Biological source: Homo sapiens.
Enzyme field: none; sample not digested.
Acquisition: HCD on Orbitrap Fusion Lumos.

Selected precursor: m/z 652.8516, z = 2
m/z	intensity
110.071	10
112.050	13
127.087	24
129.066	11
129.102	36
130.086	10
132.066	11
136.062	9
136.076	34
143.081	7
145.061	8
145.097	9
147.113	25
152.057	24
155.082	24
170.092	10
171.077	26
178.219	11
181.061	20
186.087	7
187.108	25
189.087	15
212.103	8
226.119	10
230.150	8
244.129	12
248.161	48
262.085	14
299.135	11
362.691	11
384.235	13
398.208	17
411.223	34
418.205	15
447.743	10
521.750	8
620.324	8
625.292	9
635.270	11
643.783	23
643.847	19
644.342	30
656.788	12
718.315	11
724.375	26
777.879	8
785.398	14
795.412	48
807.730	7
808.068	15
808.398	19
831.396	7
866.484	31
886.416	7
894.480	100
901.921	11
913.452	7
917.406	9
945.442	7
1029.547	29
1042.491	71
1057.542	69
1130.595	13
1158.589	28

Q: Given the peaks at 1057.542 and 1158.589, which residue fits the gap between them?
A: The residue matching the gap of 101.047 is threonine (T), residue mass 101.048.

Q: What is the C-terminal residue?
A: It is lysine (K).

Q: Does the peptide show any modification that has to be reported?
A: No modifications to list.

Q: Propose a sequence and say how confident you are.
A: RVQPNEAVYTK
Estimated probability: 0.99

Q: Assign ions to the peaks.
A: [(894.48, "b8+"), (1057.54, "b9+"), (248.16, "y2+"), (795.41, "b7+"), (129.10, "y1-H2O+"), (136.08, "immonium Y"), (411.22, "y3+"), (866.48, "a8+"), (644.34, "precursor-NH3++"), (1029.55, "a9+"), (1158.59, "b10+"), (724.38, "b6+"), (147.11, "y1+"), (643.85, "precursor-H2O++"), (398.21, "b7++"), (384.24, "b3+"), (1130.60, "a10+"), (362.69, "b6++"), (226.12, "int. QP"), (130.09, "y1-NH3+"), (447.74, "b8++"), (212.10, "int. PN"), (230.15, "y2-H2O+")]

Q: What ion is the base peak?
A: Peak m/z 894.480 -> b8+: the first 8 residues (RVQPNEAV), charge 1+.